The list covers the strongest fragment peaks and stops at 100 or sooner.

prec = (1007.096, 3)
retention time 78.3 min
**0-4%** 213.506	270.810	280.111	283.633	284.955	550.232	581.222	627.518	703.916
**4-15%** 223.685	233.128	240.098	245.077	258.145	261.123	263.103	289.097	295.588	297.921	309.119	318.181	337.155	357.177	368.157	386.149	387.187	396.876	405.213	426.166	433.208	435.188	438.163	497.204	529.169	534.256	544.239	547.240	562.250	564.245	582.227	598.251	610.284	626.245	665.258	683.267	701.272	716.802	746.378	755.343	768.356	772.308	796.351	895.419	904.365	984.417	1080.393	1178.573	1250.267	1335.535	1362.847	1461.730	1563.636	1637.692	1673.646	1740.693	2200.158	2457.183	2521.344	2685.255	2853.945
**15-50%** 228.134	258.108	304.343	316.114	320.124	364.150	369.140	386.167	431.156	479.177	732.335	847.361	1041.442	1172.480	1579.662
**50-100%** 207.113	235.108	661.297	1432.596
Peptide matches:
- YAEDFGLVQEQC[+57.0215]FPYMGHDAPC[+57.0215]QEK	high, 99%
Molecular formula: C132H187N33O43S3
Bonds covered: 17 of 24
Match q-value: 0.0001
Annotated peaks: 207.113: a2 | 1432.596: y12 | 661.297: y5 | 235.108: b2 | 732.335: y6 | 1041.442: y9 | 479.177: b4 | 316.114: internal AED | 320.124: internal DFG | 364.150: b3 | 1172.480: y10 | 228.134: internal VQ | 258.108: internal QE | 1579.662: y13 | 386.167: internal QEQ | 847.361: y7 | 263.103: internal DF | 318.181: internal FGL | 245.077: internal ED | 598.251: a5 | 368.157: internal QEQ-H2O | 984.417: y8 | 796.351: b7 | 433.208: internal DFGL | 701.272: internal PYMGHD | 289.097: internal QC[+57.0215] | 564.245: y4 | 716.802: y12++ | 683.267: b6 | 261.123: internal PY | 1335.535: y11 | 895.419: b8 | 258.145: y2-H2O | 240.098: internal QE-H2O | 768.356: a7 | 626.245: b5 | 357.177: internal VQE | 233.128: internal PY-CO | 386.149: internal PC[+57.0215]Q | 665.258: b6-H2O | 387.187: y3-NH3

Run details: The peptides come from proteins digested with trypsin. The measurements were made on Q Exactive.